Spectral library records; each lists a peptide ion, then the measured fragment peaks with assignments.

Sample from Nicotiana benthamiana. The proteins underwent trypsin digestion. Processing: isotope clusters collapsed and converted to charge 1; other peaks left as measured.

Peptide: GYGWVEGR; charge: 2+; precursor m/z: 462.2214
BEGIN PEAKS
101.071 40
102.055 95 (imm(E))
110.071 98
112.087 34 (imm(R-NH3))
112.112 40
120.081 319
123.081 44
128.107 149
129.102 281
130.065 43
130.086 74
132.081 32
136.076 744 (imm(Y))
138.055 47
143.118 119
147.113 149
149.045 31
158.092 51 (y1-NH3)
159.092 220 (imm(W))
169.086 50
169.133 46
171.113 90
173.128 56
175.119 223 (y1)
183.149 52
185.165 45
193.097 797 (a2)
197.128 33
199.180 44
201.123 57
207.113 35
213.123 103
216.113 116 (int. GW-CO)
219.149 94
221.092 159 (b2)
223.094 68
229.014 61
232.140 169 (y2)
234.145 33
244.108 140 (int. GW)
263.126 75
277.107 102
288.202 47
293.114 60
300.119 35
334.177 40
341.017 146
359.028 285
361.182 166 (y3)
429.088 227
456.293 51
460.252 686 (y4)
553.346 49
642.286 49
646.329 208 (y5)
676.369 36
677.372 40
703.352 999 (y6)
768.333 32
796.351 32
826.482 64
888.399 39
905.426 158
1031.514 33
END PEAKS
Confidence: 0.99

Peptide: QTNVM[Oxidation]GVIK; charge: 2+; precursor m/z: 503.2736
BEGIN PEAKS
101.071 170 (a1)
129.102 237 (y1-H2O)
130.086 207 (y1-NH3)
140.071 120
147.113 484 (y1)
149.045 93
155.081 43
167.056 43
175.119 49
182.129 58
183.113 85
184.108 69
185.092 170
186.124 53
200.139 243
202.119 76 (a2)
210.124 51
212.103 79 (b2-H2O)
213.087 94 (b2-NH3)
228.134 63
230.114 79 (b2)
260.197 315 (y2)
276.138 49
281.051 96
283.104 89
299.061 231
304.133 64 (int. VM[Oxidation]G)
309.119 110
327.130 154 (b3-NH3)
344.975 52
359.027 38
381.176 61
390.722 212
398.204 155
415.036 136
416.287 299 (y4)
426.198 138 (b4-NH3)
440.261 54
485.261 89
499.324 163 (y5-CH4SO)
527.293 92
563.322 468 (y5)
573.235 61 (b5-NH3)
573.306 52
598.392 84 (y6-CH4SO)
629.270 76 (b6-H2O)
630.258 64 (b6-NH3)
662.390 213 (y6)
664.338 64
672.374 110
683.383 65
700.344 104
712.435 171 (y7-CH4SO)
728.337 201 (b7-H2O)
759.403 39 (y7-NH3)
776.432 346 (y7)
780.436 575
813.485 49 (y8-CH4SO)
841.420 92 (b8-H2O)
877.480 117 (y8)
888.450 55
907.488 78
923.530 564
987.529 999
END PEAKS
Confidence: 0.99

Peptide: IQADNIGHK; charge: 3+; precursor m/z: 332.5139
BEGIN PEAKS
101.071 58 (imm(Q))
102.055 80
110.071 282 (imm(H))
120.081 999
129.102 281 (y1-H2O)
130.086 124 (y1-NH3)
131.118 52
136.076 123
141.066 37
147.113 413 (y1)
155.081 58
158.092 41
159.076 40
173.128 61
175.119 313
176.989 74
183.076 51
183.113 46
187.071 45
195.088 97
201.123 156
217.097 50
225.098 161
229.130 34
235.108 103
242.150 72 (b2)
246.156 727
249.159 67
263.102 59
274.187 46
291.676 72
336.130 177
341.193 141 (y3)
341.685 293
354.140 97
385.199 171
386.215 79
387.218 96
402.246 288
421.220 41
424.209 34
437.212 66
440.717 256
449.722 163
454.277 59 (y4)
463.270 43
467.226 36
487.288 64
517.272 673
524.246 50 (b5-H2O)
545.304 398
549.299 39
550.303 92
551.285 249
635.277 83
645.358 118
653.286 50
682.362 44
683.349 64 (y6)
754.384 67 (y7)
778.420 38
863.432 391
865.423 147 (y8-NH3)
1217.695 49
END PEAKS
Confidence: 0.99

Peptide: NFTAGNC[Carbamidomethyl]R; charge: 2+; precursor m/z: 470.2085
BEGIN PEAKS
101.071 26
102.055 48
110.071 72
112.087 27 (imm(R-NH3))
112.112 24
115.086 83
120.081 328 (imm(F))
127.086 30
129.102 159
130.065 53
130.086 41
136.076 108
143.081 44
147.113 91
157.133 27
175.086 58
175.119 133 (y1)
199.144 45
217.097 92
221.128 25
226.119 140
226.155 45
232.141 52
234.123 531 (a2)
240.098 35
244.165 324
245.092 50 (b2-NH3)
262.118 157 (b2)
272.172 132
304.162 123
315.203 30
318.123 30 (y2-NH3)
329.112 33
345.156 54 (b3-H2O)
357.224 30
363.167 28 (b3)
398.287 27
420.187 29
426.282 31
442.313 154
449.191 23 (y3)
453.185 47
460.709 33
461.211 49
489.189 27 (y4-NH3)
506.214 307 (y4)
510.230 36
560.226 29 (y5-NH3)
577.250 474 (y5)
584.327 27
622.320 47
634.270 27
659.284 34
676.339 47
677.331 27
678.297 999 (y6)
696.295 28
811.320 57
822.428 131
835.350 193
839.359 31
847.442 26
874.465 511
938.461 285
END PEAKS
Confidence: 0.99